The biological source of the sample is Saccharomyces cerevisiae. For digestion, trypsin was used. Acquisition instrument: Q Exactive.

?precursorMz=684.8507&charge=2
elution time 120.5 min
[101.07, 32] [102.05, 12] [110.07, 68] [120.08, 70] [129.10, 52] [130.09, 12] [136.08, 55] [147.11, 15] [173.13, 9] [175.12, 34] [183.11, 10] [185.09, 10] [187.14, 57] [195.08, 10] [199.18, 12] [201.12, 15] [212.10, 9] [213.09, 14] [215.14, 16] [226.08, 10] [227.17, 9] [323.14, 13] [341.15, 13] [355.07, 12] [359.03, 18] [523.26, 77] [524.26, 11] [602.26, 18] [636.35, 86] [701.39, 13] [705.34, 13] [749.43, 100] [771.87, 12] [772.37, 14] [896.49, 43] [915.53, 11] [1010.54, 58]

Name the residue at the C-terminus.
R, that is, arginine.

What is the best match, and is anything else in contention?
ETQNFLIFNSR - 99%

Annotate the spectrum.
mz,ion
101.07,immonium Q
102.05,a1
120.08,immonium F
175.12,y1
199.18,internal-LI-CO
213.09,b2-H2O
227.17,internal-LI
341.15,b3-H2O
523.26,y4
602.26,b5-H2O
636.35,y5
749.43,y6
896.49,y7
1010.54,y8

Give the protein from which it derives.
Late secretory pathway protein AVL9 (AVL9, Q12500), residues 443 to 453.

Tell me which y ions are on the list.
y1, y4, y5, y6, y7 and y8.